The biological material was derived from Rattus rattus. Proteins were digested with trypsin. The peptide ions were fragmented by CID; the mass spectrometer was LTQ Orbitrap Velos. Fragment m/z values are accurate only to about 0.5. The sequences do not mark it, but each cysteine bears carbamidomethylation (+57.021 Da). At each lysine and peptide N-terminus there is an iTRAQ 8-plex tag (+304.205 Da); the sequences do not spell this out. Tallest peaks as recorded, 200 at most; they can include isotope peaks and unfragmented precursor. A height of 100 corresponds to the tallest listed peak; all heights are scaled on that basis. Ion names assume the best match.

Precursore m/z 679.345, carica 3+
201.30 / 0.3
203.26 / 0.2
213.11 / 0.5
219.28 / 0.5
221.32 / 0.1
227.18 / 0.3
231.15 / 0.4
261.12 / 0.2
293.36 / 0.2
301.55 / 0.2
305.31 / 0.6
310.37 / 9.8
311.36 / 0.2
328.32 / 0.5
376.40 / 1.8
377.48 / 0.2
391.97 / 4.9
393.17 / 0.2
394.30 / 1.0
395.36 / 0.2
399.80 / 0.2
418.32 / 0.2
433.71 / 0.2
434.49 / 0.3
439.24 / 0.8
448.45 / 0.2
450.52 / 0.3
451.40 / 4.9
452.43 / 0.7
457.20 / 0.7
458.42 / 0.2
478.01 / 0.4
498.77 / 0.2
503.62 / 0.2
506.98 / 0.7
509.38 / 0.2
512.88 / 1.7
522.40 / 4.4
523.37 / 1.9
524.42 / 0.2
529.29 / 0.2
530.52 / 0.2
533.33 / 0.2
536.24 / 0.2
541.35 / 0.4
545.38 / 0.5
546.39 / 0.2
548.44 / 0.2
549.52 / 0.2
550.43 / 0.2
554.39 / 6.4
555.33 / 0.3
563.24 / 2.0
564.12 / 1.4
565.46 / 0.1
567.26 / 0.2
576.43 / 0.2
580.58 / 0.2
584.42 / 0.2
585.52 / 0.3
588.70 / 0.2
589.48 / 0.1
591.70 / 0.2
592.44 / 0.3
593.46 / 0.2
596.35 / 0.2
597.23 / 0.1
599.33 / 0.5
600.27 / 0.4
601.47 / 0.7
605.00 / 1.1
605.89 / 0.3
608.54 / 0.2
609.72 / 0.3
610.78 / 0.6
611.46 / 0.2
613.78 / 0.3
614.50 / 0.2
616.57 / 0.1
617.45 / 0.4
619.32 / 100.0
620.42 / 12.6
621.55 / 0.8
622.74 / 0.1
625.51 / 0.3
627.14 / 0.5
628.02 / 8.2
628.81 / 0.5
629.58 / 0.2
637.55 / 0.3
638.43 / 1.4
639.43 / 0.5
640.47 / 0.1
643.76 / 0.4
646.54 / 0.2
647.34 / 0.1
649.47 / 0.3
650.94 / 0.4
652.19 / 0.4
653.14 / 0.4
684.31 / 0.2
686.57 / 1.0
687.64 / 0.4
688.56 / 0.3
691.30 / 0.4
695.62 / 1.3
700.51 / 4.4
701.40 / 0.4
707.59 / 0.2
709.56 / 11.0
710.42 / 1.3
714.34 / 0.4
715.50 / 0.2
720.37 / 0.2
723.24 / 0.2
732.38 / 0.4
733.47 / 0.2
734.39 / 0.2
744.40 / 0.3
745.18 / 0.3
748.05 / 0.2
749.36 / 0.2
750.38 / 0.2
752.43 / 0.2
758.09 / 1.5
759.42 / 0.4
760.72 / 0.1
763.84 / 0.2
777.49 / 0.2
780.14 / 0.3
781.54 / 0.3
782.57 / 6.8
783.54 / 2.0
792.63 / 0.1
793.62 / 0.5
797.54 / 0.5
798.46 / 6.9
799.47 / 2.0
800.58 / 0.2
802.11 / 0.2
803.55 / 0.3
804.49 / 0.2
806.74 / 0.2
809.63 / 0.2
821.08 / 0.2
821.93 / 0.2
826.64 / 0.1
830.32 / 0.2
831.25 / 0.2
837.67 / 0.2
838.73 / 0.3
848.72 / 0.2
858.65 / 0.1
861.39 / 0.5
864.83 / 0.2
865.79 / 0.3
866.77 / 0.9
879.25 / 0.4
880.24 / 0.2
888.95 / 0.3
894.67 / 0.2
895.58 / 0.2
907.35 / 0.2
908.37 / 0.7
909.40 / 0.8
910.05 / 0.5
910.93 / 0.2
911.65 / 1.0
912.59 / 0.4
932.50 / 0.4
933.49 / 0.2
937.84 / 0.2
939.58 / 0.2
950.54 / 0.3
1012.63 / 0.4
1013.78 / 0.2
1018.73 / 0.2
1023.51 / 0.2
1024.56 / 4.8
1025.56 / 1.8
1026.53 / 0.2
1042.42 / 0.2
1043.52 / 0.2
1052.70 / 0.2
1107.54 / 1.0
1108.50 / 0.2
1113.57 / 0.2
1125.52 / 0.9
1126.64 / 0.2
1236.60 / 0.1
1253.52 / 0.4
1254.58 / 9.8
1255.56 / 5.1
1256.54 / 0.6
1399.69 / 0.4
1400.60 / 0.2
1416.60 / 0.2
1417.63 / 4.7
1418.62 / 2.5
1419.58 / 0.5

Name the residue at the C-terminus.
K, that is, lysine.

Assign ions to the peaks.
451.40 is y1 | 522.40 is y2 | 310.37 is y3++ | 782.57 is y4 | 391.97 is y4++ | 798.46 is b4 | 1024.56 is b6 | 563.24 is b7++ | 1254.58 is b8 | 628.02 is b8++ | 1417.63 is b9 | 709.56 is b9++ | 554.39 is b7-H2O++ | 452.43 is y1 isotope | 783.54 is y4 isotope | 799.47 is b4 isotope | 1025.56 is b6 isotope | 1255.56 is b8 isotope | 1418.62 is b9 isotope

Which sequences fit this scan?
AFDCPETEYPAK (very strong, 99%)

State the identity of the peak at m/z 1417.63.
Ion b9 is the peak at m/z 1417.63: the first 9 residues (AFDCPETEY), charge 1+.

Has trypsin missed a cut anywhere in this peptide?
Zero missed sites.

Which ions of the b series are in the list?
b4, b6, b7, b8 and b9.